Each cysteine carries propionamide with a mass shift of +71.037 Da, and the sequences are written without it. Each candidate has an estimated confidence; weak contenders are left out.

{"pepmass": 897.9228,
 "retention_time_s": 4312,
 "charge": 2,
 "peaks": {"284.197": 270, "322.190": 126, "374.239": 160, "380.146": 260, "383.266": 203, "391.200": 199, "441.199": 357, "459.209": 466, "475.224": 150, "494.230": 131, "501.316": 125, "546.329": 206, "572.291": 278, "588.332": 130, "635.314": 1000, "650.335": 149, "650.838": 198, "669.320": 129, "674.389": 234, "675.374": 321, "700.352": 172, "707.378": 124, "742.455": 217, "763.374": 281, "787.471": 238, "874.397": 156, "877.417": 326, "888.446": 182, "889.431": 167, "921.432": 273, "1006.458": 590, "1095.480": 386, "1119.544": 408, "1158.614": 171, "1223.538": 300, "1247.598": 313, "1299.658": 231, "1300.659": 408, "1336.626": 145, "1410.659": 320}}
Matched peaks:
y3 374.239
y5 588.332
y6 675.374
y8 921.432
y9 1095.480
y10 1223.538
y11 1336.626
b4 459.209
b5 572.291
b6 700.352
b7 874.397
b4-H2O 441.199
Best candidate: DLTEIQCDMSDVNLK
Posterior probability: 99%
Mods: only the fixed ones
Chemical formula: C73H123N19O29S2
Calculated monoisotopic mass: 1793.8176 Da
Precursor mass error: +7.5 ppm
Intensity explained: 30%
Bonds covered: 7 of 14
Source protein: Microtubule-actin cross-linking factor 1, isoforms 1/2/3/4/5 (MACF1, Q9UPN3)
Protein positions: 4431-4445
Taxon: Homo sapiens
Observed mass: 1793.831 Da
Probable co-eluting peptide: GLIVYQLENQPSEFR (2+), giving b3 284.197, y2 322.190, b4 383.266, b5 546.329, y5 635.314, b6 674.389, y6 763.374, b7 787.471, y7 877.417, y8 1006.458, y9 1119.544, b10 1158.614, y10 1247.598, y11 1410.659

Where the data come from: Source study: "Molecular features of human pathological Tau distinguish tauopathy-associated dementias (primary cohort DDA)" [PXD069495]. The origin of the sample is Homo sapiens. Pathological Tau was isolated from post-mortem brains of people with different tauopathies (Alzheimer disease, familial AD, chronic traumatic encephalopathy, corticobasal degeneration, Pick's disease, progressive supranuclear palsy, dementia with Lewy bodies) and healthy controls to map disease-specific post-translational modifications. This subset holds data-dependent acquisition runs of sarkosyl-insoluble Tau fractions from Alzheimer disease and chronic traumatic encephalopathy cases. Experimental condition: material: cerebral cortex; clinical group: chronic traumatic encephalopathy; extract: sarkosyl-insoluble fraction. Digestion protease: trypsin. Recorded on timsTOF Pro.